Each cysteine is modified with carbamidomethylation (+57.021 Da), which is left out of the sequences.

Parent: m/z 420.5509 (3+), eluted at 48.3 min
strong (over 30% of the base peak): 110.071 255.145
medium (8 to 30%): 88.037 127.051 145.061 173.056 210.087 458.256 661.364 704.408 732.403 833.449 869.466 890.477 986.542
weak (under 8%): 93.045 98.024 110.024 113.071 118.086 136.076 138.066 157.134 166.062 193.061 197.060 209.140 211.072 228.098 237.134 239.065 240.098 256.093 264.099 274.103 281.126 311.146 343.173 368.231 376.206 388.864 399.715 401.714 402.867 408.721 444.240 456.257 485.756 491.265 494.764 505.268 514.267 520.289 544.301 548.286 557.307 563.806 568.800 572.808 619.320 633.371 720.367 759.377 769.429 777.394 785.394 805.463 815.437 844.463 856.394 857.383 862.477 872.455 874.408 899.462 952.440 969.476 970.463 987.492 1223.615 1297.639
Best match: DGTAIRDYIHV
Assignment confidence: confident
Modifications: none | Chemical formula: C55H86N16O18 | Explained intensity: 49% | Backbone bonds with an ion: 8 of 10 | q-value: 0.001 | Protein match: UDP-glucose 4-epimerase (SMACR_01166, A0A8S8ZHJ5) | Taxon: Sordaria macrospora | Peptide ends: one end was not made by the enzyme | Residues the ladder does not order: R6-Y8
Explained peaks: immonium H 110.071, y1 118.086, immonium Y 136.076, a2 145.061, b2 173.056, y2-H2O 237.134, y2 255.145, b3-H2O 256.093, b3 274.103, y3 368.231, y6^2 401.714, int(AIRD) 456.257, y7^2 458.256, y9^2 544.301, int(IRDY) 548.286, y10-H2O^2 563.806, y10^2 572.808, y6-NH3 785.394, b8-H2O 874.408, y8 986.542, b9-H2O 987.492

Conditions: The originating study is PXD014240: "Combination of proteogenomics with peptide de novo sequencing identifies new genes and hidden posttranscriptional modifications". Sample origin: Sordaria macrospora. Proteins were cut into peptides with trypsin.